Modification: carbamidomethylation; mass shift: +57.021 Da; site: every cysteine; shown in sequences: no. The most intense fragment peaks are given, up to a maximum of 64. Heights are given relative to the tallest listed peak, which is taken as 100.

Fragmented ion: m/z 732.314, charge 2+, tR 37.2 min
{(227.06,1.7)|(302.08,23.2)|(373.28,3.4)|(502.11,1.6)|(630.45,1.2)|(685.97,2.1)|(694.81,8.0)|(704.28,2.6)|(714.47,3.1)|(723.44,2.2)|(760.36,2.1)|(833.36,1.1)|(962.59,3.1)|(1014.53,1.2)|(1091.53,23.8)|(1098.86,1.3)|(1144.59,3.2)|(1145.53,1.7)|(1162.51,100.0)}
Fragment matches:
- y3 +PEG, 302.08
- y4 +A, 373.28
- y5 +E, 502.11
- y7 +EE, 760.36
- b6, 704.28
- b7 +E, 833.36
- b8 +E, 962.59
- b9 +E, 1091.53
- b10 +A, 1162.51
- b10-H2O, 1144.59
- precursor-H2O²⁺, 723.44
Candidate sequences:
- VITM(+15.99)NEEEEAPEG (prob. 0.90)
Modifications: oxidation on M4; Molecular formula: C59H94N14O27S; Monoisotopic mass: 1462.6134 Da; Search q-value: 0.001; Neutral mass: 1462.613 Da

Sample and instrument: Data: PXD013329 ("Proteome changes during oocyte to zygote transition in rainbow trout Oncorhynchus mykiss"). Sampled organism(s): Oncorhynchus mykiss. Sample conditions: material: egg; extract: 1% SDS lysate, in-gel trypsin digest. The proteins were cleaved with trypsin. The measurements used LTQ Orbitrap Elite as the mass spectrometer and CID for fragmentation. Fragment m/z values are accurate only to about 0.5.